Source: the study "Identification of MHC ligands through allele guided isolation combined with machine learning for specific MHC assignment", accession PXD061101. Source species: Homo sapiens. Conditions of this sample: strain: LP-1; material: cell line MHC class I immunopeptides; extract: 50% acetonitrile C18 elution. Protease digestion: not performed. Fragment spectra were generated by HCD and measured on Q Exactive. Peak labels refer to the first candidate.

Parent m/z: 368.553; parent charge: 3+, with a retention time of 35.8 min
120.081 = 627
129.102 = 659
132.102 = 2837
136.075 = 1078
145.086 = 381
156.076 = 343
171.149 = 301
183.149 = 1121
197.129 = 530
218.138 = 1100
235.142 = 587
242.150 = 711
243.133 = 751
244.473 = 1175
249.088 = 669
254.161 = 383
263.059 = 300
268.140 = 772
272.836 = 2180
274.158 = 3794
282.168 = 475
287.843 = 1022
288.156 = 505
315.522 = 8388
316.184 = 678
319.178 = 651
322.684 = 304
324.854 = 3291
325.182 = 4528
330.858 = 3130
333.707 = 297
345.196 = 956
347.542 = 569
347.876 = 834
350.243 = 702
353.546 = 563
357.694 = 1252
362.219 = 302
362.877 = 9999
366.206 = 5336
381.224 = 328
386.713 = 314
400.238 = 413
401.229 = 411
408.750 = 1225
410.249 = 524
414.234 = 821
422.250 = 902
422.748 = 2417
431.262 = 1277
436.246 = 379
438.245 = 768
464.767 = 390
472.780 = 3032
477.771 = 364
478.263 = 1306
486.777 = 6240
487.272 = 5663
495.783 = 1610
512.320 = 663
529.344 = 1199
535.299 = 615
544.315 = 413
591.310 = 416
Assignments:
ion	m/z
y_1+	132.102
y_4+	529.344
y_5++	333.707
y_6++	362.219
b_2+	268.140
b_3+	381.224
b_4+	438.245
b_5++	288.156
b_6++	366.206
b_7++	422.748
b_8++	486.777
y_2-H2O+	242.150
y_2-NH3+	243.133
y_4-NH3+	512.320
y_7-NH3++	410.249
b_6-NH3++	357.694
b_7-NH3++	414.234
b_8-H2O++	477.771
b_8-NH3++	478.263
precursor-NH3+++	362.877
Possible peptides:
- (-17.03)-QRLGHRLQL, probability 99%
PTMs: cyclisation to pyroglutamate on the N-terminus | Matched intensity: 39% | Cleavages seen: 7 of 8 | Measured neutral mass: 1102.637 Da